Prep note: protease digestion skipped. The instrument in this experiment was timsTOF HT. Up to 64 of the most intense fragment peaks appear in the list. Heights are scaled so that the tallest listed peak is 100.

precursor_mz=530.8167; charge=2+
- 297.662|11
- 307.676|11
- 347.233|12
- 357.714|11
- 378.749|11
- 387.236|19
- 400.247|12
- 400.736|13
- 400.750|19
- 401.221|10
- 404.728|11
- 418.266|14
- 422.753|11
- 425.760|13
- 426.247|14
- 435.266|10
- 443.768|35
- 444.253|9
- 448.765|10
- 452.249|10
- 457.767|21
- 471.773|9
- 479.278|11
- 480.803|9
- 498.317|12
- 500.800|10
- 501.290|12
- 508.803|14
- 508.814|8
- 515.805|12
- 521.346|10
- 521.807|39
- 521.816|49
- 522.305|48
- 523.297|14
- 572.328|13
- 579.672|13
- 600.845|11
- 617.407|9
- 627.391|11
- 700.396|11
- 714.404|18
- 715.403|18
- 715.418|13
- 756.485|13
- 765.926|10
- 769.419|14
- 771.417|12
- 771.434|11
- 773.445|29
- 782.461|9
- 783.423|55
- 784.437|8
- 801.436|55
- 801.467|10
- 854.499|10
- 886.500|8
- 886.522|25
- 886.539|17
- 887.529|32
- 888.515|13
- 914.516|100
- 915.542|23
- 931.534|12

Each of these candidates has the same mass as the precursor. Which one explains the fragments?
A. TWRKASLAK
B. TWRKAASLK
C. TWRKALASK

It's B: TWRKAASLK.

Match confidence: confident
Assigned peaks:
ion	m/z
b8	914.516
b7-H2O	783.423
b7	801.436
parent-NH3++	522.305
parent-H2O++	521.807
a7	773.445
a8	886.522
b8++	457.767
b6	714.404
y4	418.266
y7-NH3	756.485
b4	572.328
y3	347.233
b7++	401.221
b8-H2O++	448.765
y8-NH3++	471.773
y6	617.407